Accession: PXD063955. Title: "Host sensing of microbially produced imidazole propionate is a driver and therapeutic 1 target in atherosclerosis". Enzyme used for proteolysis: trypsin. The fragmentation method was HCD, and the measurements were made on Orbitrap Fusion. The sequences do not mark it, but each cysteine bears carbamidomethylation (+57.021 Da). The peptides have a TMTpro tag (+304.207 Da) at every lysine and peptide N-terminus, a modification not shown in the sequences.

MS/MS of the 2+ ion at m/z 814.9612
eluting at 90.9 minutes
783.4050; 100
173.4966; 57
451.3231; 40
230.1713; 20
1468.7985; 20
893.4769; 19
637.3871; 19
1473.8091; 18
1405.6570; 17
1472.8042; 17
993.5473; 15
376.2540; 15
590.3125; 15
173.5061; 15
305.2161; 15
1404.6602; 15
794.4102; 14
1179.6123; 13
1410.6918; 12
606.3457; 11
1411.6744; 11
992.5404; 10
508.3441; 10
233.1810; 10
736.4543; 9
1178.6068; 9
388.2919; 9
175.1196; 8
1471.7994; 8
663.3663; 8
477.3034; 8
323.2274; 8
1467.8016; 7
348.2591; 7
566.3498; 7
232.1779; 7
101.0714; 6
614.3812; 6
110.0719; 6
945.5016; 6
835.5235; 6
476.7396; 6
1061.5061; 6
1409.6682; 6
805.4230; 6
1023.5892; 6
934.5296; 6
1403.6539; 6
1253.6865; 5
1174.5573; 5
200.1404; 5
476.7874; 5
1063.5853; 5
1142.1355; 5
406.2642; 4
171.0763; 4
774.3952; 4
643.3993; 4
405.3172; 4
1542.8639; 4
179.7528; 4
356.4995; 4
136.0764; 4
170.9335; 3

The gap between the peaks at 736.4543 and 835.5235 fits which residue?
The two peaks differ by 99.0692; this matches valine (V), residue mass 99.0684.

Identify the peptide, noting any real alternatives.
ATEGMVVADK [99%]

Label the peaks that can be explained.
- y1 +K, 451.3231
- y2 +D, 566.3498
- y3 +A, 637.3871
- y4 +V, 736.4543
- y5 +V, 835.5235
- y7 +GM, 1023.5892
- y9 +TE, 1253.6865
- b1 +A, 376.2540
- b2 +T, 477.3034
- b3 +E, 606.3457
- b4 +G, 663.3663
- b5 +M, 794.4102
- b6 +V, 893.4769
- b7 +V, 992.5404
- b8 +A, 1063.5853
- b9 +D, 1178.6068
- a1, 348.2591
- cleaved tag, 305.2161
- b9 isotope, 1179.6123

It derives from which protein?
Proteasome subunit beta type-7 (Psmb7, P70195), residues 63 to 72.

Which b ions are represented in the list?
b1, b2, b3, b4, b5, b6, b7, b8 and b9.